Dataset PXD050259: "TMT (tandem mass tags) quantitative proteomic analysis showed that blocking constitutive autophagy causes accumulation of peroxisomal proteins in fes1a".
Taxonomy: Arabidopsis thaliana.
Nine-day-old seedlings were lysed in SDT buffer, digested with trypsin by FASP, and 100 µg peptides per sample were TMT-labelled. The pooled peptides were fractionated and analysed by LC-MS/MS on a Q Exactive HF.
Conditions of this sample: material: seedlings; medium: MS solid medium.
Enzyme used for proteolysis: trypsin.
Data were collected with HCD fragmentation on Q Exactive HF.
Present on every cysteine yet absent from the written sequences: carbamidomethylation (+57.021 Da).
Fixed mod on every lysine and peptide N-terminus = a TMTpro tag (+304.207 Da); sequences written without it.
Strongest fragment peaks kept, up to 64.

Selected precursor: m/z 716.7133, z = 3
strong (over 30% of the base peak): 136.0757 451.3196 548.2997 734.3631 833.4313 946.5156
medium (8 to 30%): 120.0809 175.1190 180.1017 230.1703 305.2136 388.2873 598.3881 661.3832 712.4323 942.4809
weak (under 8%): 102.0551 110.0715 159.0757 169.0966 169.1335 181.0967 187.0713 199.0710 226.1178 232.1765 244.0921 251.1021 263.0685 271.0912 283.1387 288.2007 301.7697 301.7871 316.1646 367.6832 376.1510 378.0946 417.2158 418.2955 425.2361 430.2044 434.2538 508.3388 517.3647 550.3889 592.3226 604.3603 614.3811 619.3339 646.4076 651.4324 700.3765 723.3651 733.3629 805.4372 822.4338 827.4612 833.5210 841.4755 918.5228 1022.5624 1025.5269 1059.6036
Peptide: ENADVIIM[Oxidation]DDNFK (prob. 0.99)
Modified residues: oxidation on M8
Intensity explained: 61%
Precursor neutral mass: 2147.118 Da
What each peak is: {"451.32": "y1", "598.39": "y2", "712.43": "y3", "827.46": "y4", "942.48": "y5", "434.25": "b1", "548.30": "b2", "619.33": "b3", "734.36": "b4", "833.43": "b5", "946.52": "b6", "1059.60": "b7", "1025.53": "y6-CH4SO", "805.44": "a5", "918.52": "a6", "159.08": "int AD-CO", "187.07": "int AD", "263.07": "int M[Oxidation]D", "376.15": "int IM[Oxidation]D", "378.09": "int M[Oxidation]DD", "102.06": "immonium E", "120.08": "immonium F", "305.21": "cleaved tag"}